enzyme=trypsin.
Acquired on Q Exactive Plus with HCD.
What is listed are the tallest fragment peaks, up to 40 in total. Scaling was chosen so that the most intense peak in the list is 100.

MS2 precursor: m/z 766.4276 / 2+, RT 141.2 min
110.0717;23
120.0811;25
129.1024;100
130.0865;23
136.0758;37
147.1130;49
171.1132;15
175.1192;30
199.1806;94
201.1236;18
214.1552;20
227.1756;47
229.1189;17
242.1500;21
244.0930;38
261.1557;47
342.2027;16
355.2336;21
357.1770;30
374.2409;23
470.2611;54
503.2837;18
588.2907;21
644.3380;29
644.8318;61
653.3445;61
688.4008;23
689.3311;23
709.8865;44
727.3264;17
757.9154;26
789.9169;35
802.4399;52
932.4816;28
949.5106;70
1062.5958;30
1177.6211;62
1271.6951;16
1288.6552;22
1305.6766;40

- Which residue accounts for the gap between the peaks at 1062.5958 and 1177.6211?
  Gap 115.0253: aspartate (D), residue mass 115.0269.

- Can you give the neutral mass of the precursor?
  1530.841 Da, from (m/z − 1.00728) × 2.

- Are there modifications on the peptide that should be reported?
  Modifications to report: none.

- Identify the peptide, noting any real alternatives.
  LLQDLFNGKELNK [99%]

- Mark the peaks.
  immonium F at 120.0811, y1-18 at 129.1024, y1-17 at 130.0865, y1 at 147.1130, a2 at 199.1806, DL-28 internal at 201.1236, LQ-28 internal at 214.1552, b2 at 227.1756, DL internal at 229.1189, LQ internal at 242.1500, QD internal at 244.0930, y2 at 261.1557, b3 at 355.2336, LQD internal at 357.1770, y3 at 374.2409, b4 at 470.2611, y4 at 503.2837, y11-18^2 at 644.3380, y11-17^2 at 644.8318, y11^2 at 653.3445, y6 at 688.4008, y12^2 at 709.8865, prec-17^2 at 757.9154, y7 at 802.4399, y8-17 at 932.4816, y8 at 949.5106, y9 at 1062.5958, y10 at 1177.6211, b11 at 1271.6951, y11-17 at 1288.6552, y11 at 1305.6766